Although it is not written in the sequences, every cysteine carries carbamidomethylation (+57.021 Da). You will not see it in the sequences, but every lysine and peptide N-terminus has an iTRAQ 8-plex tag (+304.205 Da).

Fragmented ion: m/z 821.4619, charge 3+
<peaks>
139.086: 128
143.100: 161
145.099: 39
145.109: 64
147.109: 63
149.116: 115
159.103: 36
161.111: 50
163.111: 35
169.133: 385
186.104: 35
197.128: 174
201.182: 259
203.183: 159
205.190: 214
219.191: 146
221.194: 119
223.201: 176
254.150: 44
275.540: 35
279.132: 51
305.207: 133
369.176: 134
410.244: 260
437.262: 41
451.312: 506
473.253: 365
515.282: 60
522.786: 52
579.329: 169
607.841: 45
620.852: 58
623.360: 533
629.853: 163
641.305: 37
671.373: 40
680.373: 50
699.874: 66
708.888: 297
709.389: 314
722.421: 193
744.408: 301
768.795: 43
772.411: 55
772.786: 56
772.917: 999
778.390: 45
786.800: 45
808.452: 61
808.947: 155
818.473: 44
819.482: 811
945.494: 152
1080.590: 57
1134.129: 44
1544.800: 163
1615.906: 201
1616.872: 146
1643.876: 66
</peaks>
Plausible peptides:
- GSQRPDVLTTGAGVPVGDK (confidence 99%)
Precursor mass error: -4.5 ppm | Intensity explained: 69% | Cleavages seen: 12 of 18 | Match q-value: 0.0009 | Source protein: Catalase (cat, B9VJF7) | Location: 19-37 | Protein's organism: Ctenopharyngodon idella | Precursor neutral mass: 2461.364 Da | Order not shown by the fragments: G1-D6, G17-D18
Ion assignments: b13++ at 772.92, y5 at 819.48, y3 at 623.36, y1 at 451.31, internal VP-CO at 169.13, b6++ at 473.25, b11++ isotope at 709.39, b12++ at 744.41, b11++ at 708.89, y5++ at 410.24, y4 at 722.42, internal VP at 197.13, b8++ at 579.33, b9++ at 629.85, b13 at 1544.80, b6 at 945.49, internal PVGD at 369.18, whole tag at 305.21, b11-H2O++ at 699.87, b14 at 1643.88, y14-NH3++ at 808.45, b9-H2O++ at 620.85, b7++ at 522.79, b10++ at 680.37, internal GVP at 254.15, b10-H2O++ at 671.37

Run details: The enzyme used for digestion was trypsin. Spectra were acquired on Q Exactive.